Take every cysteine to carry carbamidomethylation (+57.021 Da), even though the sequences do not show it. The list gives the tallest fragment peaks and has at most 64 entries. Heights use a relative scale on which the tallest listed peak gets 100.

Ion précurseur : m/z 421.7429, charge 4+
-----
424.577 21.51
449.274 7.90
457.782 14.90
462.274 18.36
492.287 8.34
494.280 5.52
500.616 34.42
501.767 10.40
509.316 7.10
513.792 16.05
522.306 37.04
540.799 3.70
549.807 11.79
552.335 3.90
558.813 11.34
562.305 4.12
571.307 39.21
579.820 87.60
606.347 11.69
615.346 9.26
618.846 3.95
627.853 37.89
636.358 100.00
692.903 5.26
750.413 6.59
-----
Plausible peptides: {"AIDLIDEAGSRVRLR": "99%"}
Explained intensity: 82%; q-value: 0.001; Neutral mass: 1682.942 Da; Residues the ladder does not order: A1-I2, A8-R11, V12-R15
Fragment ions: [(457.782, "y_8++"), (522.306, "y_9++"), (579.820, "y_10++"), (636.358, "y_11++"), (424.577, "y_11+++"), (692.903, "y_12++"), (462.274, "y_12+++"), (750.413, "y_13++"), (500.616, "y_13+++"), (571.307, "b_11++"), (449.274, "y_8-NH3++"), (513.792, "y_9-NH3++"), (627.853, "y_11-NH3++")]

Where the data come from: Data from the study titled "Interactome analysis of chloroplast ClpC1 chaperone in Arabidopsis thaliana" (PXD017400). Sample source (organism): Arabidopsis thaliana. For digestion, trypsin was used. The instrument used was Q Exactive.